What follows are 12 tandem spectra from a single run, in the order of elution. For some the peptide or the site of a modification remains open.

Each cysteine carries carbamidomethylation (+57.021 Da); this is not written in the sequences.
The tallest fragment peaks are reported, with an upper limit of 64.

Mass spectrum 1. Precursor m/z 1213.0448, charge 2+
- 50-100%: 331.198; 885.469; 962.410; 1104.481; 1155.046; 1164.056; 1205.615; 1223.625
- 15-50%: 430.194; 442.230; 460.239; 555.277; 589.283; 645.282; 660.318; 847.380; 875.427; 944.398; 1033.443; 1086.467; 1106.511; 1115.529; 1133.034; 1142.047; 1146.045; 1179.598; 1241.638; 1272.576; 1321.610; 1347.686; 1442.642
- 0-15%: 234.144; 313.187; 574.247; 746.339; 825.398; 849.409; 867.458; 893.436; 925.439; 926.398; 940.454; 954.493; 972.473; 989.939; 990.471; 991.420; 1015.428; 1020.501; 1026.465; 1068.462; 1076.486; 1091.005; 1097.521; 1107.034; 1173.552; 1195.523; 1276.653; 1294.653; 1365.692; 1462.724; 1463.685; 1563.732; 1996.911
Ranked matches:
1. KEGDGSATTDAAPATS(+79.97)PKAEEPSK - 98%
Mods: phosphorylation on S16 | Bond coverage: 15 of 23 | Protein: Neuromodulin (Gap43, P06837) | Position in protein: 81-104
Assigned peaks: y2 = 234.144 | y3-H2O = 313.187 | y3 = 331.198 | b4 = 430.194 | y4-H2O = 442.230 | y4 = 460.239 | int PKAEE = 555.277 | b6 = 574.247 | y5 = 589.283 | b7 = 645.282 | y6 = 660.318 | b8 = 746.339 | b9 = 847.380 | y8-H2O = 867.458 | y8 = 885.469 | b10-H2O = 944.398 | y9-H3PO4 = 954.493 | b10 = 962.410 | y20-NH3^2 = 989.939 | b11-H2O = 1015.428 | b11 = 1033.443 | a12 = 1076.486 | b12-H2O = 1086.467 | b23-H3PO4^2 = 1091.005 | b12 = 1104.481 | precursor-H3PO4^2 = 1164.056 | y12-H3PO4 = 1223.625 | b14 = 1272.576 | y13-H3PO4 = 1294.653 | y12 = 1321.610 | y14-H3PO4 = 1365.692 | b16-H3PO4 = 1442.642 | y14 = 1463.685 | b21-H3PO4 = 1996.911

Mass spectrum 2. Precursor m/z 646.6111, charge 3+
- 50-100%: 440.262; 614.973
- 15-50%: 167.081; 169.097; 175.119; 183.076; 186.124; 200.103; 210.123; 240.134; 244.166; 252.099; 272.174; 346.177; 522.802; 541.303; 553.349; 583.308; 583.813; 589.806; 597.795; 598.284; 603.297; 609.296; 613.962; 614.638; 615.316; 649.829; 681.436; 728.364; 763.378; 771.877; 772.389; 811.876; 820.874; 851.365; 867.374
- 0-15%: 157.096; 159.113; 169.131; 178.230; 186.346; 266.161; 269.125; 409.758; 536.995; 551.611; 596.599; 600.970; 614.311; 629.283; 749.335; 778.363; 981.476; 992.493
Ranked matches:
1. AQS(+79.97)GTDSS(+79.97)PEHKIPAPR - 40%
2. AQSGT(+79.97)DSS(+79.97)PEHKIPAPR - 15%
3. AQSGTDS(+79.97)S(+79.97)PEHKIPAPR - 15%
4. AQS(+79.97)GTDS(+79.97)SPEHKIPAPR - 15%
Protein: Serine/arginine repetitive matrix protein 2 (Srrm2, Q8BTI8) | Position in protein: 1570-1586
Assigned peaks under the best match: y1 = 175.119 | b2-NH3 = 183.076 | b2 = 200.103 | b3-H3PO4 = 269.125 | y2 = 272.174 | y7^2 = 409.758 | y4 = 440.262 | y9^2 = 522.802 | y5 = 553.349 | y10-NH3^2 = 597.795 | precursor-H3PO4^3 = 613.962 | y11^2 = 649.829 | y6 = 681.436 | b14-H3PO4^2 = 749.335 | y15-H3PO4^2 = 820.874

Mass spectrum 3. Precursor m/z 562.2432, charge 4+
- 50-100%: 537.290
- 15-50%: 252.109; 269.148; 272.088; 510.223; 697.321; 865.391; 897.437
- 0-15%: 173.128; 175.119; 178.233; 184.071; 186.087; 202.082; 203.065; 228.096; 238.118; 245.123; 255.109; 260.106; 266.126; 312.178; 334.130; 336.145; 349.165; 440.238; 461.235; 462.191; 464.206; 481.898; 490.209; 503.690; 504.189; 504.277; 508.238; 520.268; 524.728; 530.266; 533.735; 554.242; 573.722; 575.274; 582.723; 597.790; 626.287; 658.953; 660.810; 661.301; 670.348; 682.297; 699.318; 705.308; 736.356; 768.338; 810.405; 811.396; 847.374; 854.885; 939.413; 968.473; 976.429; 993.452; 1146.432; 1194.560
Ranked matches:
1. AGGSPASYHGS(+79.97)PEASLCPQHR - 80%
2. AGGS(+79.97)PASYHGSPEASLCPQHR - 15%
Protein: MKIAA1065 protein (Epn2, Q69ZS5) | Position in protein: 207-227
Assigned peaks under the best match: y1 = 175.119 | int GGS-H2O = 184.071 | b3 = 186.087 | int GGS = 202.082 | b4-H2O = 255.109 | int QH = 266.126 | y4^2 = 269.148 | y2 = 312.178 | y5^2 = 349.165 | y3 = 440.238 | y4-NH3 = 520.268 | y4 = 537.290 | y10^2 = 597.790 | y12-H3PO4^2 = 660.810 | y5 = 697.321 | y6 = 810.405 | b18-H3PO4^2 = 854.885 | y7 = 897.437 | y8 = 968.473 | y10 = 1194.560

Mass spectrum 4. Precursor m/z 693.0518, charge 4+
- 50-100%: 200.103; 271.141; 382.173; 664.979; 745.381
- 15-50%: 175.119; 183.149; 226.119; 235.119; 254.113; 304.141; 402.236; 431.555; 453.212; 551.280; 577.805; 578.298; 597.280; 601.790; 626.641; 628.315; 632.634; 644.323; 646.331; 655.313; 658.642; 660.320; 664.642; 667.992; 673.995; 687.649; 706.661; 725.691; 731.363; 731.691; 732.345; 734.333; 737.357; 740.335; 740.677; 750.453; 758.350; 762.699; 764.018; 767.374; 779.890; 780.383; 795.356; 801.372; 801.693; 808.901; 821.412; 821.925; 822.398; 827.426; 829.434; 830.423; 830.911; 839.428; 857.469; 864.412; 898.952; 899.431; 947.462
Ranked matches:
1. (-17.03)-QAAQATGS(+79.97)PHTS(+79.97)PTHGGGRPMPMPVR - 80%
2. (-17.03)-QAAQAT(+79.97)GSPHTS(+79.97)PTHGGGRPMPMPVR - 10%
Assigned peaks under the best match: y1 = 175.119 | a3 = 226.119 | b3 = 254.113 | int AAQ = 271.141 | b4 = 382.173 | b5 = 453.212 | y11^2 = 577.805 | y12^2 = 646.331 | y18^3 = 664.642 | y18^3 isotope = 664.979 | y14^2 = 745.381 | y15-H3PO4^2 = 779.890 | y7 = 827.426 | y16-H3PO4^2 = 830.423 | y17-H3PO4^2 = 898.952 | y18-H3PO4^2 = 947.462

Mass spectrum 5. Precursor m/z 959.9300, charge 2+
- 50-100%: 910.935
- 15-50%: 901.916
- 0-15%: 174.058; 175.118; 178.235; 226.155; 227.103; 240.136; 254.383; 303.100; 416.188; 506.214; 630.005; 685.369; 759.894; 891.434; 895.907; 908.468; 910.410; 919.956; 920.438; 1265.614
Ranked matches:
1. (+42.01)-MEIQSGPQPGS(+79.97)PGRAER - 85%
Mods: acetylation on the N-terminus and phosphorylation on S11 | Bond coverage: 5 of 16 | Protein: Tubulin--tyrosine ligase-like protein 12 (Ttll12, Q3UDE2) | Position in protein: 1-17
Assigned peaks: b1 = 174.058 | y1 = 175.118 | b2 = 303.100 | b3 = 416.188 | y6 = 685.369 | y15-H3PO4^2 = 759.894 | y9-H3PO4 = 908.468 | precursor-H3PO4^2 = 910.935

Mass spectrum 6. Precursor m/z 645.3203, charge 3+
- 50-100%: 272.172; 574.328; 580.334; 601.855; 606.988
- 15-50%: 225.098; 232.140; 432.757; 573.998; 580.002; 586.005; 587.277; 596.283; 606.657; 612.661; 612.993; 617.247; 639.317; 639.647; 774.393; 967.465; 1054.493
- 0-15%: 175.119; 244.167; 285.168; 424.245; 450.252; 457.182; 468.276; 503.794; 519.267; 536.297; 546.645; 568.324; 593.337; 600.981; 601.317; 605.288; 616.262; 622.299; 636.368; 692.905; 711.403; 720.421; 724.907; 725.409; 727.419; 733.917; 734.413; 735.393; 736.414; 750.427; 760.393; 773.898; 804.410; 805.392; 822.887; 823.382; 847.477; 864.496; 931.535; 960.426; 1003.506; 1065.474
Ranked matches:
1. QRS(+79.97)LS(+79.97)PVAAPPLREPR - 99%
Mods: phosphorylation on S3 and phosphorylation on S5 | Bond coverage: 7 of 15 | Protein: Putative RNA-binding protein 15B (Rbm15b, Q6PHZ5) | Position in protein: 259-274
Assigned peaks: y1 = 175.119 | y2 = 272.172 | b2 = 285.168 | y7-NH3^2 = 424.245 | y7^2 = 432.757 | y8^2 = 468.276 | y9^2 = 503.794 | y11-NH3^2 = 593.337 | y11^2 = 601.855 | precursor-H3PO4^3 = 612.661 | precursor-H3PO4^3 isotope = 612.993 | y12-H3PO4^2 = 636.368 | precursor-H2O^3 = 639.317 | precursor-NH3^3 = 639.647 | y13-H3PO4^2 = 692.905 | y6-NH3 = 750.427 | b14-H2O^2 = 822.887 | b14-NH3^2 = 823.382 | y7-NH3 = 847.477

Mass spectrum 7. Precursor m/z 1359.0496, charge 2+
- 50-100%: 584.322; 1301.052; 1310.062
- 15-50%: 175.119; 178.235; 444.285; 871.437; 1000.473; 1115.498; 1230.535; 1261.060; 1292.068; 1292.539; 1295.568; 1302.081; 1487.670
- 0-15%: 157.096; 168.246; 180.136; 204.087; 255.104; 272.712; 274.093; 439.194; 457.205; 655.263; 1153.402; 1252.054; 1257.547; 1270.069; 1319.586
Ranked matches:
1. SPQGSS(+79.97)ESTSSDKEDDEATDYVFR - 20%
2. SPQGSSESTS(+79.97)SDKEDDEATDYVFR - 20%
3. SPQGSSES(+79.97)TSSDKEDDEATDYVFR - 15%
4. SPQGSSESTSS(+79.97)DKEDDEATDYVFR - 15%
Assigned peaks under the best match: a2 = 157.096 | y1 = 175.119 | b5-H2O = 439.194 | b5 = 457.205 | y4 = 584.322 | b7-H3PO4 = 655.263 | y7 = 871.437 | y8 = 1000.473 | y9 = 1115.498 | y10 = 1230.535 | precursor-H3PO4^2 = 1310.062 | y12 = 1487.670

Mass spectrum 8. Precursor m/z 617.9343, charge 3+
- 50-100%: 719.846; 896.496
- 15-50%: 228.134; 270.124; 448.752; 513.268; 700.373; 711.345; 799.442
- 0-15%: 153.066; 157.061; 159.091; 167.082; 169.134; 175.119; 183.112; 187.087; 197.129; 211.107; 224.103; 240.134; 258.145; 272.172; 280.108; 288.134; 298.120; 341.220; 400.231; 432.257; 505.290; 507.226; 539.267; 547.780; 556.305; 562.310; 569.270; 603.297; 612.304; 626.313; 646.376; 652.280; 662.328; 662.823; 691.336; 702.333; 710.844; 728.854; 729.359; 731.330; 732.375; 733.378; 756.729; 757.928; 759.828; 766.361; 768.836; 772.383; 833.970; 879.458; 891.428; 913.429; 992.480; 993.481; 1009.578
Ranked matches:
1. EWGGTES(+79.97)PRGWEAGPR - 99%
Mods: phosphorylation on S7 | Bond coverage: 6 of 15 | Protein: non-specific serine/threonine protein kinase (Lmtk3, A0A3B2WCD2) | Position in protein: 1013-1028
Assigned peaks: immonium W = 159.091 | y1 = 175.119 | y2 = 272.172 | a2 = 288.134 | b2-H2O = 298.120 | y4 = 400.231 | y9^2 = 513.268 | y10-H3PO4^2 = 547.780 | y11-H3PO4^2 = 612.304 | y11-H2O^2 = 652.280 | y12-H3PO4^2 = 662.823 | y13-H3PO4^2 = 691.336 | y14-H3PO4^2 = 719.846 | y14-H2O^2 = 759.828 | y14^2 = 768.836 | y7 = 772.383
Probably mixed in: LNIPVSQVNPR, 2+, precursor 618.86. Ions: b2 = 228.134 | b3 = 341.220 | y6 = 700.373 | y7 = 799.442 | y8 = 896.496 | y9 = 1009.578

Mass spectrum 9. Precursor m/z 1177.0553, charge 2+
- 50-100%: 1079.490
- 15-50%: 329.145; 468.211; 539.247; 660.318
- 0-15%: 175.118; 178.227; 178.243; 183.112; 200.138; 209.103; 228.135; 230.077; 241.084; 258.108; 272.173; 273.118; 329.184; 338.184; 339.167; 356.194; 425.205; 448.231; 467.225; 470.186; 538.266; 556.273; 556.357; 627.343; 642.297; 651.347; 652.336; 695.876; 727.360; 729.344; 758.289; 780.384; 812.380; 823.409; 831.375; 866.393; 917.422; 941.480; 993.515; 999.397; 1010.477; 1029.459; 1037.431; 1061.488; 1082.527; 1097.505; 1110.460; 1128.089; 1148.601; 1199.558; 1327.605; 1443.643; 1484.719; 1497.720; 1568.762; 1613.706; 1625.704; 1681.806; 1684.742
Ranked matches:
1. QVQEAIAGISSAAQATS(+79.97)PTDEAK - 85%
Mods: phosphorylation on S17 | Bond coverage: 7 of 22 | Protein: Catenin alpha-2 (Ctnna2, Q61301) | Position in protein: 246-268
Assigned peaks: a2 = 200.138 | b2 = 228.135 | int QEA = 329.145 | y3-H2O = 329.184 | b3-H2O = 338.184 | b3-NH3 = 339.167 | b3 = 356.194 | b4-H2O = 467.225 | b4-NH3 = 468.211 | b5-H2O = 538.266 | b5-NH3 = 539.247 | b5 = 556.273 | b6-H2O = 651.347 | b6-NH3 = 652.336 | y6 = 660.318 | y7-H3PO4 = 729.344 | b8-NH3 = 780.384 | y9 = 999.397 | y16 = 1613.706 | y17 = 1684.742

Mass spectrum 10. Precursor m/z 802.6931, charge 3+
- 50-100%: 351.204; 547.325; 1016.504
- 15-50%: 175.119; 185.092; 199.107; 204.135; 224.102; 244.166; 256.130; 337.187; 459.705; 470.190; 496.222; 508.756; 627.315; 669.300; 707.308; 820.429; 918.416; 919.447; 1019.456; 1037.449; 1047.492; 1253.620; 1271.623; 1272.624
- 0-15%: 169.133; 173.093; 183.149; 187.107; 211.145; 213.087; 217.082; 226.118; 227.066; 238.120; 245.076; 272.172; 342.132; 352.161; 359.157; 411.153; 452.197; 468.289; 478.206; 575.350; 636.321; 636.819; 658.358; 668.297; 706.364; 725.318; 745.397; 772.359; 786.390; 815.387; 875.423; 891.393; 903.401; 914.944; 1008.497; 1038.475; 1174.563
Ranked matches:
1. EDSPLGS(+79.97)PGSQPGTPDEQPVFGK - 50%
2. EDS(+79.97)PLGSPGSQPGTPDEQPVFGK - 25%
3. EDSPLGSPGS(+79.97)QPGTPDEQPVFGK - 10%
Protein: Ermin (Ermn, Q5EBJ4) | Position in protein: 221-243
Assigned peaks under the best match: int PL-CO = 183.149 | int SP = 185.092 | y2-NH3 = 187.107 | int TP = 199.107 | y2 = 204.135 | int PL = 211.145 | int PD = 213.087 | a2 = 217.082 | int QP = 226.118 | b2-H2O = 227.066 | int PGT-H2O = 238.120 | b2 = 245.076 | int PGT = 256.130 | int PDE = 342.132 | y3 = 351.204 | b4-H2O = 411.153 | int PDEQ = 470.190 | y9^2 = 508.756 | y5 = 547.325 | y12-H2O^2 = 627.315 | y12^2 = 636.321 | y12^2 isotope = 636.819 | y6-NH3 = 658.358 | b7-H3PO4 = 668.297 | y8 = 919.447 | y9 = 1016.504 | b11-H3PO4 = 1037.449 | y11 = 1174.563 | y12-H2O = 1253.620 | y12 = 1271.623 | y12 isotope = 1272.624

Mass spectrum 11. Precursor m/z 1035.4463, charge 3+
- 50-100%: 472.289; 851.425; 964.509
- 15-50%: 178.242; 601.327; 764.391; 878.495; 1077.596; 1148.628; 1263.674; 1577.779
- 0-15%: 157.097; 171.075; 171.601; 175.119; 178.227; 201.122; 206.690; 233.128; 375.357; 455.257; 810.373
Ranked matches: none found

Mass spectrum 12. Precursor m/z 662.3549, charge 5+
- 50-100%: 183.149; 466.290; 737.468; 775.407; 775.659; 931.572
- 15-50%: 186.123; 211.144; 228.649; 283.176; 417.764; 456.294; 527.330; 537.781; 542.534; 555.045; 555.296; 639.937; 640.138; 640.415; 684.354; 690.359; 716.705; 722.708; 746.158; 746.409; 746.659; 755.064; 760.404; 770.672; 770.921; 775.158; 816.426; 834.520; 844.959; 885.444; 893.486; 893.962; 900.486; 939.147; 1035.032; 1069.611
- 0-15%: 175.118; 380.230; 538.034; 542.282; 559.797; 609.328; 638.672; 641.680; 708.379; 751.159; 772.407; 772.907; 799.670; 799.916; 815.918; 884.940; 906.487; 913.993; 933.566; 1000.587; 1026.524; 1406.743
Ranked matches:
1. LPPGKPGVGDVSRPFSPPIHSSS(+79.97)PPPIAPLAR - 50%
2. LPPGKPGVGDVSRPFSPPIHS(+79.97)SSPPPIAPLAR - 25%
3. LPPGKPGVGDVSRPFSPPIHSS(+79.97)SPPPIAPLAR - 10%
Protein: SH3-containing GRB2-like protein 3-interacting protein 1 (Sgip1, Q8VD37) | Position in protein: 469-500
Assigned peaks under the best match: y1 = 175.118 | a2 = 183.149 | int GK = 186.123 | b2 = 211.144 | y4^2 = 228.649 | int PGK = 283.176 | int PPGK = 380.230 | y8^2 = 417.764 | y4 = 456.294 | y9^2 = 466.290 | y5 = 527.330 | y6 = 640.415 | b21^3 = 708.379 | y7 = 737.468 | y8 = 834.520 | b17^2 = 844.959 | b18^2 = 893.486 | b10-H2O = 900.486 | y9 = 931.572 | y27^3 = 939.147 | y10-H3PO4 = 1000.587

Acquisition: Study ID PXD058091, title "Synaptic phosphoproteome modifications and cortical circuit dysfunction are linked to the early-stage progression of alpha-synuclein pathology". The sample was obtained from Mus musculus. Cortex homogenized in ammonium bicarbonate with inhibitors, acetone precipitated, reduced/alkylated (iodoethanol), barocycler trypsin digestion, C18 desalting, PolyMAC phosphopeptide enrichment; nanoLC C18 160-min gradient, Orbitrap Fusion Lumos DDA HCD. Recorded for this sample: strain: C57; material: sensorimotor cortex homogenate; treatment: monomeric alpha-synuclein (control); time: 3 months post-injection; extract: phosphopeptide enrichment (PolyMAC). Protease: trypsin. Data were collected with HCD fragmentation on Orbitrap Fusion Lumos.